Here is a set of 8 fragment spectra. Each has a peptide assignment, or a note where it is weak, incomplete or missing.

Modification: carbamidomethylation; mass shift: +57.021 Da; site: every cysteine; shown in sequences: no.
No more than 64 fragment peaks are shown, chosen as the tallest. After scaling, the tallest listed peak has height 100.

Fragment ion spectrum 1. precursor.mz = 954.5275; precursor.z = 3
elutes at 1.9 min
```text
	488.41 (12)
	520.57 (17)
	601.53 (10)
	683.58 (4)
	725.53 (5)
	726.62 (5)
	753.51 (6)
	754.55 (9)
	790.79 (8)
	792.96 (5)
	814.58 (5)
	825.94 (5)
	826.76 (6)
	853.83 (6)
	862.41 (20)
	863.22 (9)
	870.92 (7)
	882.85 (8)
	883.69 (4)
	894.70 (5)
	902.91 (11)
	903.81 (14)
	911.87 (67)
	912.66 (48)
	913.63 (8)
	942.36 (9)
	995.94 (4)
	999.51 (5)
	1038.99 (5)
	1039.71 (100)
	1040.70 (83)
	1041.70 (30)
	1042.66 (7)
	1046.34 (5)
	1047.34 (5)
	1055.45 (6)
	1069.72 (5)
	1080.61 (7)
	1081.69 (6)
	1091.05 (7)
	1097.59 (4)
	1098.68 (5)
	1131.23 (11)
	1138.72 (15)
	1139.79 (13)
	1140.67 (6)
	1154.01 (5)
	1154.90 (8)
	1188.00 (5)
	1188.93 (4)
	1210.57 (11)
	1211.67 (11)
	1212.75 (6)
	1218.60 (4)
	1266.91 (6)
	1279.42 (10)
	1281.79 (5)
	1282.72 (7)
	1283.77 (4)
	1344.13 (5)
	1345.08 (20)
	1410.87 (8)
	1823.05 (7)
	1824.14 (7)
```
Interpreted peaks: y4 = 488.41; y5 +L = 601.53; y7 +NV = 814.58; y8 +Q = 942.36; y9 +P = 1039.71; y9++ = 520.57; y10 +V = 1138.72; y11 +Q = 1266.91; y14++ +QAN = 790.79; y15++ +A = 825.94; y16++ +L = 882.85; y23++ = 1218.60; b7 = 754.55; b10 +GTS = 999.51; b11 +V = 1098.68; b13 +LA = 1282.72; b14 +Q = 1410.87; b17++ +ANQ = 862.41; b18 +V = 1823.05; b18++ = 911.87; b22++ = 1131.23; b23++ +L = 1188.00; y23-NH3++ = 1210.57; b9-H2O = 894.70; b11-H2O = 1080.61; y9 isotope = 1040.70; b11-H2O isotope = 1081.69; b13 isotope = 1283.77; b18 isotope = 1824.14
Best hit: AQILQ[+0.9840]QAGTSVLAQANQVPQNVLSLLR
Certainty: 40%
Also possible: AQILQQ[+0.9840]AGTSVLAQANQVPQNVLSLLR, 30%; AQ[+0.9840]ILQQAGTSVLAQANQVPQNVLSLLR, 20%
The fragments leave the site open.

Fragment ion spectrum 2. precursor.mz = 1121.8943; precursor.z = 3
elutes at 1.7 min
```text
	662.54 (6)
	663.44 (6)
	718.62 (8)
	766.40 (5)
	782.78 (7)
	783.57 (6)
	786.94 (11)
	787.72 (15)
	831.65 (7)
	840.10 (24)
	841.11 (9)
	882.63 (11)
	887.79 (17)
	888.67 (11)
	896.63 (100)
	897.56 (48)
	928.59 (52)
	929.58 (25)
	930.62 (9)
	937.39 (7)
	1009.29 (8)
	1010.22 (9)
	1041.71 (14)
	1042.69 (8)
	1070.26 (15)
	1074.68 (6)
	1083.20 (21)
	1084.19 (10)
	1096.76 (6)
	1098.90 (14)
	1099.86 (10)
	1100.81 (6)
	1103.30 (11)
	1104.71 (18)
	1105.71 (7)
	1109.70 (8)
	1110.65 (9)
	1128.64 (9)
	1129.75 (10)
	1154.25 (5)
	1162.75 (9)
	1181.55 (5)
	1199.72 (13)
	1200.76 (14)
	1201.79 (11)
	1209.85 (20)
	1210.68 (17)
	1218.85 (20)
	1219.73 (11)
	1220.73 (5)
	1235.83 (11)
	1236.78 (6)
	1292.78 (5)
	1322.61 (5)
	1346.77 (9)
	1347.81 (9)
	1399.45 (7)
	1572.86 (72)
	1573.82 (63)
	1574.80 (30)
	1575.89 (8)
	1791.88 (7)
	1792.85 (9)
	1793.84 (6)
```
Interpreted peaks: y7 = 831.65; y8 +P = 928.59; y9 +L = 1041.71; y10 +S = 1128.64; y11 +A = 1199.72; y12 +F = 1346.77; y14 +PE = 1572.86; y14++ = 786.94; b6 = 766.40; b12 = 1322.61; b13++ +L = 718.62; b15++ +EN = 840.10; b16 +L = 1791.88; b16++ = 896.63; b19++ +PEF = 1083.20; b22++ +ASL = 1218.85; y10-H2O = 1110.65; b20-H2O++ = 1109.70; b22-H2O++ = 1209.85; y8 isotope = 929.58; y9 isotope = 1042.69; y12 isotope = 1347.81; y14 isotope = 1573.82
Best hit: HHQTYVNNAN[+0.9840]AALENLPEFASLPVEELITK
Certainty: 30%
Also possible: HHQTYVNN[+0.9840]ANAALENLPEFASLPVEELITK, 25%; HHQTYVN[+0.9840]NANAALENLPEFASLPVEELITK, 25%; HHQ[+0.9840]TYVNNANAALENLPEFASLPVEELITK, 5%
The fragments leave the site open.

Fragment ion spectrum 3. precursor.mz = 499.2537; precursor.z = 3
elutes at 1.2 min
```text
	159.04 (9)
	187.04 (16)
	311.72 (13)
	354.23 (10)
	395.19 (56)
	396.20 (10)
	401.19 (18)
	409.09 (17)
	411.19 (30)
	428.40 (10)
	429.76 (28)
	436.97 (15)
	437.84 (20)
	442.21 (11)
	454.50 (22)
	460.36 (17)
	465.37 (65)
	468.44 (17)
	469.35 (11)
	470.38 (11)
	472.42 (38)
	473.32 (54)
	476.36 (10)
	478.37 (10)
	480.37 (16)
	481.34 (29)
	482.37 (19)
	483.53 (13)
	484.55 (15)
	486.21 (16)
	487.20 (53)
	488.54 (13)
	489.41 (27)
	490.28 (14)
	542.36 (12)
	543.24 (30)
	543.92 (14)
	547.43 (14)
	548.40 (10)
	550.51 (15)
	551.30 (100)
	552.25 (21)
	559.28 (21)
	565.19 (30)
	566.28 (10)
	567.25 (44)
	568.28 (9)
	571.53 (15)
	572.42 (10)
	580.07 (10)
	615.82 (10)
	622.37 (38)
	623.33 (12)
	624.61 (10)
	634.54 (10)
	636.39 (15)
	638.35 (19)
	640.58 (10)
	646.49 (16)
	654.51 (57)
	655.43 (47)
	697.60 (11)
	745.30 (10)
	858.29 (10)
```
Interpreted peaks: none
Best hit: not identified

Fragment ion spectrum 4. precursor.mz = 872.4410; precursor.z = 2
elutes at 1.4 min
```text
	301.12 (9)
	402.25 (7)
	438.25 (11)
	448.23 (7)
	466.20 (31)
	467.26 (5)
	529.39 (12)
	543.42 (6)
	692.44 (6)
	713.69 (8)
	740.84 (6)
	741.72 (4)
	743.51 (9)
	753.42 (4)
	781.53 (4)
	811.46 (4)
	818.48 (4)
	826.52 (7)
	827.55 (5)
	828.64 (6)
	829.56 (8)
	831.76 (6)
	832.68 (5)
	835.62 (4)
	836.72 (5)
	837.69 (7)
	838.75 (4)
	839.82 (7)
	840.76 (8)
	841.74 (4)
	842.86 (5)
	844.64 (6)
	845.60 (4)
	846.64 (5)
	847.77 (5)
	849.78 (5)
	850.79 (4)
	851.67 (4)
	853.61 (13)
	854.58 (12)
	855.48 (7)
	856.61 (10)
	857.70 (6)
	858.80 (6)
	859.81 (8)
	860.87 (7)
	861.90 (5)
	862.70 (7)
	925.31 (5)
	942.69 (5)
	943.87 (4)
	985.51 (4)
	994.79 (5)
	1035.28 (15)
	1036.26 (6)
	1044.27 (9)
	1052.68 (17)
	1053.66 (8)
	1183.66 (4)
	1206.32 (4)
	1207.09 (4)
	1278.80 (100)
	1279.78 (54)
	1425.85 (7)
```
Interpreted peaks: y5 = 543.42; y7 +SI = 743.51; y8 +I = 856.61; y10 +PV = 1052.68; y12 +PE = 1278.80; y13 +F = 1425.85; b3 +[+42.0106]-M[+15.9949]EF = 466.20; b5 +PE = 692.44; b2-H2O = 301.12; b3-H2O = 448.23; b10-H2O = 1183.66; a3 = 438.25; b3 isotope = 467.26; y8 isotope = 857.70; y10 isotope = 1053.66; y12 isotope = 1279.78
Best hit: [+42.0106]-M[+15.9949]EFPEPVISIAVEPK
Certainty: 40%

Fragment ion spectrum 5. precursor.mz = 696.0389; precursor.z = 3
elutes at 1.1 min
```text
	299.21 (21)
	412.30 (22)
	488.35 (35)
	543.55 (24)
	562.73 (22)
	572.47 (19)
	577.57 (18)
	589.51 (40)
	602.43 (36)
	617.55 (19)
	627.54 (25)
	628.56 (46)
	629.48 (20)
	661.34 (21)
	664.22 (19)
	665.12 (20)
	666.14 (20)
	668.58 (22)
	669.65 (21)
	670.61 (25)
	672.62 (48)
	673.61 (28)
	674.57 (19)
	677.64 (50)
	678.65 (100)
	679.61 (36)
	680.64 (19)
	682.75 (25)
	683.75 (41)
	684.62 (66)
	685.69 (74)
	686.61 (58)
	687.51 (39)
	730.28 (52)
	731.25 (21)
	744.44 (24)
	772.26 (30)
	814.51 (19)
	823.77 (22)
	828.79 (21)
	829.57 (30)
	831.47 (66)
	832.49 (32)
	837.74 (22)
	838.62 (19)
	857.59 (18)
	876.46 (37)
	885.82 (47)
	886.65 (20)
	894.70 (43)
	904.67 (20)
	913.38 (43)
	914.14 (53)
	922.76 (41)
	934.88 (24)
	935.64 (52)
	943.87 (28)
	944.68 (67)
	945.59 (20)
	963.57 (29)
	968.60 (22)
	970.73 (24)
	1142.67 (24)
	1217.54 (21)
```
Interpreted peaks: y4 = 488.35; y5 +N = 602.43; y7 +TQ = 831.47; y8 +L = 944.68; y16++ = 894.70; b3 +AQV = 299.21; b4 +I = 412.30; b8 = 829.57; b11 +LSL = 1142.67; b17++ = 913.38; b18++ +N = 970.73; y7-NH3 = 814.51; b17-H2O++ = 904.67; b12++ or b6 = 628.56; y13++ or y6 = 730.28; y7 isotope = 832.49; y8 isotope = 945.59
Best hit: AQVIN[+0.9840]TNSLSLLTQNNLNK
Certainty: 45%
Also possible: AQVINTN[+0.9840]SLSLITQNNINK, 45%; AQVIN[+0.9840]TNSLSLITQNNINK, 5%

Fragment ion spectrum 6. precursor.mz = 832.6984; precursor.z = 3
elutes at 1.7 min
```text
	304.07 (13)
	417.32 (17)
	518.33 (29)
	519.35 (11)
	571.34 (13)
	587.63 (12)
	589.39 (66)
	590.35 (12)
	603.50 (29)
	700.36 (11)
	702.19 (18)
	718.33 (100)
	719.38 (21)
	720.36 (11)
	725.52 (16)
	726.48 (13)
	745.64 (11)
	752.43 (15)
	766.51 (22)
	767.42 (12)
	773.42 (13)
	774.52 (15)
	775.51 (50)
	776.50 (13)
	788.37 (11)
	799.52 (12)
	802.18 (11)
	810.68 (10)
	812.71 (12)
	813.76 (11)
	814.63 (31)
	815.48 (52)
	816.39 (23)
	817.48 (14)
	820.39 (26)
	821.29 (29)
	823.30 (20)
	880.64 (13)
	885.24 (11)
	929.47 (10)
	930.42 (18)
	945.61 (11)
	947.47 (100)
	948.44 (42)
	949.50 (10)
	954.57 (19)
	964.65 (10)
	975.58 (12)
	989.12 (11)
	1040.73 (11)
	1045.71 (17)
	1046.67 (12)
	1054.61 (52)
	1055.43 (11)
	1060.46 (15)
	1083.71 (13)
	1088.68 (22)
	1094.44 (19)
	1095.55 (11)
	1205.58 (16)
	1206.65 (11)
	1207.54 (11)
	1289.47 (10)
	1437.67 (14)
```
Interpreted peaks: y2 +ER = 304.07; y3 +I = 417.32; y4 +T = 518.33; y5 +A = 589.39; y6 +E = 718.33; y8 +ND = 947.47; y9 +I = 1060.46; b9 = 1094.44; b13++ = 775.51; b16++ +NDE = 954.57; b18++ +AT = 1040.73; y5-H2O = 571.34; y6-H2O = 700.36; y8-H2O = 929.47; y8-NH3 = 930.42; y17-H2O++ = 1054.61; b13-H2O++ = 766.51; b16-H2O++ = 945.61; y4 isotope = 519.35; y5 isotope = 590.35; y6 isotope = 719.38; y8 isotope = 948.44; b9 isotope = 1095.55
Best hit: ELAGWM[+31.9898]CDVLDNINDEATIER
Certainty: 45%
Also possible: ELAGW[+31.9898]MCDVLDNINDEATIER, 40%
The fragments leave the site open.

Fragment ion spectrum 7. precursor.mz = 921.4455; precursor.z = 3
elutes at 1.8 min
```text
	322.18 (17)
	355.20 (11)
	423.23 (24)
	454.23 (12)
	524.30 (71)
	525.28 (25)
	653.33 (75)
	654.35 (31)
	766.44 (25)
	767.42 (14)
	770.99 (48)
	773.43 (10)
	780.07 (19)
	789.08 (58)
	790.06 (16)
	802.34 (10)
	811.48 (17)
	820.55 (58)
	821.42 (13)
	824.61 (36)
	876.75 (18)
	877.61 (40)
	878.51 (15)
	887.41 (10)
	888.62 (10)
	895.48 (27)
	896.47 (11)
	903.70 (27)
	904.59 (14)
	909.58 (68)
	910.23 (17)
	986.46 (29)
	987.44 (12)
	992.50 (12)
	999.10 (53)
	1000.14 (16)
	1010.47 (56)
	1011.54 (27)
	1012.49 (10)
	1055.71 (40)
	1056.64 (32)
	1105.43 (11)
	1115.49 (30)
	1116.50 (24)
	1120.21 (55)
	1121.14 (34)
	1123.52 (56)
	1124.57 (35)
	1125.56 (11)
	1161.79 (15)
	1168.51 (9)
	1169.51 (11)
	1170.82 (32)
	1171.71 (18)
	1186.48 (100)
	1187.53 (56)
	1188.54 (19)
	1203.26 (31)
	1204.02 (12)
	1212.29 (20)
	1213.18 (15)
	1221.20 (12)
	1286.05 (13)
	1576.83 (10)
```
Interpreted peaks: y2 +FR = 322.18; y3 +T = 423.23; y4 +T = 524.30; y5 +E = 653.33; y6 +L = 766.44; y7 +E = 895.48; y8 +D = 1010.47; y9 +I = 1123.52; y13 = 1576.83; y13++ = 789.08; y14++ +A = 824.61; b6 = 773.43; b7 +N = 887.41; b8 +V = 986.46; b9 +E = 1115.49; b10 +A = 1186.48; b13++ +PQE = 770.99; b14++ +V = 820.55; b15++ +I = 876.75; b17++ +DE = 999.10; b18++ +L = 1055.71; b19++ +E = 1120.21; b20++ +T = 1170.82; b21++ +T = 1221.20; y8-H2O = 992.50; y13-H2O++ = 780.07; b10-H2O = 1168.51; b10-NH3 = 1169.51; b14-H2O++ = 811.48; b20-H2O++ = 1161.79; b21-H2O++ = 1212.29; b22-NH3++ or b22-H2O++ = 1286.05; y4 isotope = 525.28; y5 isotope = 654.35; y6 isotope = 767.42; y7 isotope = 896.47; b8 isotope = 987.44; y8 isotope = 1011.54; b9 isotope = 1116.50; y9 isotope = 1124.57; b10 isotope = 1187.53
Best hit: [+42.0106]-AHYVLM[+15.9949]NVEAPQEVIDELETTFR
Certainty: 50%
Also possible: [+42.0106]-AH[+15.9949]YVLMNVEAPQEVIDELETTFR, 5%
The fragments leave the site open.

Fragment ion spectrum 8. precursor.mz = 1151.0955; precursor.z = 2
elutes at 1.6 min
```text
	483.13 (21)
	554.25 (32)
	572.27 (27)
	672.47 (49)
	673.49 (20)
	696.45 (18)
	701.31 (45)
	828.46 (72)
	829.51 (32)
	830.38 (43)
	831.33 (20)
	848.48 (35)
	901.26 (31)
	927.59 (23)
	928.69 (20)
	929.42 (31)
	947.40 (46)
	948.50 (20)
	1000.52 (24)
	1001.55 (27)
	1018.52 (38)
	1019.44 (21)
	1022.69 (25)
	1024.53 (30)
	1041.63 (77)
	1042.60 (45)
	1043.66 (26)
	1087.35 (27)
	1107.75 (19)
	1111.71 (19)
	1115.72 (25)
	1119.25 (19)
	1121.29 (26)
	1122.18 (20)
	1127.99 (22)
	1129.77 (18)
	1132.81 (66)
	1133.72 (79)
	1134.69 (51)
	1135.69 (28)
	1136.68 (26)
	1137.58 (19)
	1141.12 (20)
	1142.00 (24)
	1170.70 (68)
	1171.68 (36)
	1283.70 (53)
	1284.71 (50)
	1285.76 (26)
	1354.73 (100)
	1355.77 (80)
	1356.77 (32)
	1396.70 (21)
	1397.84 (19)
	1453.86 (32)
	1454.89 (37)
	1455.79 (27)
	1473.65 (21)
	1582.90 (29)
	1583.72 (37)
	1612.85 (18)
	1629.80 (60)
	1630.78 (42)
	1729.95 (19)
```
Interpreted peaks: none
Best hit: none found

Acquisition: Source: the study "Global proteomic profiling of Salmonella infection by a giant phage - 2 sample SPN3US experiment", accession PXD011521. Protein cleavage by trypsin. Mass spectrometer used: LTQ Orbitrap Velos. Expect fragment mass errors of up to 0.5 m/z.